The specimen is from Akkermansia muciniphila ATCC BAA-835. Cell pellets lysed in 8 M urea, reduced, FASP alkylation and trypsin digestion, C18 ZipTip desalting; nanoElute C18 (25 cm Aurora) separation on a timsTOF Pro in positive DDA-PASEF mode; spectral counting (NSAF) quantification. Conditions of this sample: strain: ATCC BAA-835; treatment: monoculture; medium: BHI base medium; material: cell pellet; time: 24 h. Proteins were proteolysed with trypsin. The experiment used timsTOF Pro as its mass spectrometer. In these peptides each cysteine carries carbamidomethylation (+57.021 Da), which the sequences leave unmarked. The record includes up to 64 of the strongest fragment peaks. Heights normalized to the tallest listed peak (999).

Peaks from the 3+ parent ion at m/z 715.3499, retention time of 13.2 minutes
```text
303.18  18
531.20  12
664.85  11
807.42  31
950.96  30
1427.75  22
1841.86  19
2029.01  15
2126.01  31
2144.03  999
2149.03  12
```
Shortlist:
1. DKDGN(+0.98)WVTSVRPTTPADQR 85%
Mods: deamidation on N5; Theoretical neutral mass: 2143.0294 Da; Cleavages seen: 6 of 18; Source protein: Lipoprotein (Amuc_0700, B2UQ02); Observed mass: 2143.028 Da
Peaks accounted for: y2 303.18, y12^2+ 664.85, y13 1427.75, y14^2+ 807.42, y17^2+ 950.96, y18 2029.01, b5 531.20, b17 1841.86, p 2144.03